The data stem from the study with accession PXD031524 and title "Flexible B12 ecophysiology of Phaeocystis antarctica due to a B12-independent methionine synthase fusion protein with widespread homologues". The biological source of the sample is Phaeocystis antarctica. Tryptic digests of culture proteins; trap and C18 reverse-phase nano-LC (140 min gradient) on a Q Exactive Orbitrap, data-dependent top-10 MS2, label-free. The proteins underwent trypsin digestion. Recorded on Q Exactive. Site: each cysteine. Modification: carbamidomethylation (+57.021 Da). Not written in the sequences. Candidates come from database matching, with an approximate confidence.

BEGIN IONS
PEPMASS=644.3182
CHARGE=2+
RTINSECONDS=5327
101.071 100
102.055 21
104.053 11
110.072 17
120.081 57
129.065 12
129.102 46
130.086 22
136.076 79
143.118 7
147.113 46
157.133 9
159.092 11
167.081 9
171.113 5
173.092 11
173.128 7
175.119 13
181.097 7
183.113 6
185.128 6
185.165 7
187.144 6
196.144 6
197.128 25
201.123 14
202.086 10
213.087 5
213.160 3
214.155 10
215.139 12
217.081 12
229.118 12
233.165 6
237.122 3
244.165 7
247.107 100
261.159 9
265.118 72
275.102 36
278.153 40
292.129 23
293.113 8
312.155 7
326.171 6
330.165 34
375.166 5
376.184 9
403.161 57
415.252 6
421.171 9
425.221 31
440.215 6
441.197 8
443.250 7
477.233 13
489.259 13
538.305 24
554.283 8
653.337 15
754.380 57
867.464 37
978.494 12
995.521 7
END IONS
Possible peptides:
1. EYQITDLFMK, 0.99
Modifications: none
Elemental formula: C59H90N12O18S
Cleavages seen: 8 of 9
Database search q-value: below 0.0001
Neutral mass: 1286.622 Da
Order not fixed by the main ion series: E1-Y2
Peak annotations:
* 147.113 = y1
* 278.153 = y2
* 425.221 = y3
* 538.305 = y4
* 653.337 = y5
* 754.380 = y6
* 867.464 = y7
* 995.521 = y8
* 293.113 = b2
* 421.171 = b3
* 129.102 = y1-H2O
* 130.086 = y1-NH3
* 978.494 = y8-NH3
* 489.259 = y8-H2O++
* 275.102 = b2-H2O
* 403.161 = b3-H2O
* 102.055 = a1
* 265.118 = a2
* 187.144 = int(IT-CO)
* 197.128 = int(IT-H2O)
* 201.123 = int(DL-CO)
* 215.139 = int(IT)
* 217.081 = int(TD)
* 229.118 = int(DL)
* 233.165 = int(LF-CO)
* 261.159 = int(LF)
* 292.129 = int(YQ)
* 312.155 = int(ITD-H2O)
* 330.165 = int(ITD)
* 376.184 = int(DLF)
* 443.250 = int(ITDL)
* 477.233 = int(TDLF)
* 101.071 = immonium Q
* 104.053 = immonium M
* 120.081 = immonium F
* 136.076 = immonium Y